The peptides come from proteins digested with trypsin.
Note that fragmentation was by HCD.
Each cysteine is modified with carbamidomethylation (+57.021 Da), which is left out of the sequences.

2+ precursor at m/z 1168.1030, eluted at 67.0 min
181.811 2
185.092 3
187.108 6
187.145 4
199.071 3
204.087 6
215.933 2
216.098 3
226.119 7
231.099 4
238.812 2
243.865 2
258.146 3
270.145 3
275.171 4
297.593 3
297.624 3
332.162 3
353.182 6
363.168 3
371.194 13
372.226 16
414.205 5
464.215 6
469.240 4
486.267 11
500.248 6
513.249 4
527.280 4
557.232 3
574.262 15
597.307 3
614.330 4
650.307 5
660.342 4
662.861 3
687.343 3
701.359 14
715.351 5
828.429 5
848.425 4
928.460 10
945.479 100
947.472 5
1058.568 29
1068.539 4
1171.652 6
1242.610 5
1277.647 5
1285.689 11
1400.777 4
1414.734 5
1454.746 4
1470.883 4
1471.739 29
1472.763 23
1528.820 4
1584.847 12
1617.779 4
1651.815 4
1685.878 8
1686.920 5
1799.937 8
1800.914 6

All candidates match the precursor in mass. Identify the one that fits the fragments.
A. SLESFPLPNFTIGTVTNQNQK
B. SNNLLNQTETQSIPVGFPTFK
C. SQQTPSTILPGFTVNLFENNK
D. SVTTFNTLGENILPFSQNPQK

Answer: D

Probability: 0.99
Labelled peaks:
- b2, 187.108
- internal NT, 216.098
- internal PQ, 226.119
- y2-NH3, 258.146
- b3-H2O, 270.145
- y2, 275.171
- internal PFS, 332.162
- internal TFN, 363.168
- b4-H2O, 371.194
- y3, 372.226
- internal TTFN, 464.215
- y4-NH3, 469.240
- y4, 486.267
- internal PFSQN, 574.262
- y5-NH3, 597.307
- y5, 614.330
- b6, 650.307
- y6, 701.359
- y7, 848.425
- y8-NH3, 928.460
- y8, 945.479
- y9, 1058.568
- y10, 1171.652
- b12, 1277.647
- y11, 1285.689
- y12, 1414.734
- y13-NH3, 1454.746
- y13, 1471.739
- y14, 1584.847
- y15, 1685.878
- y16, 1799.937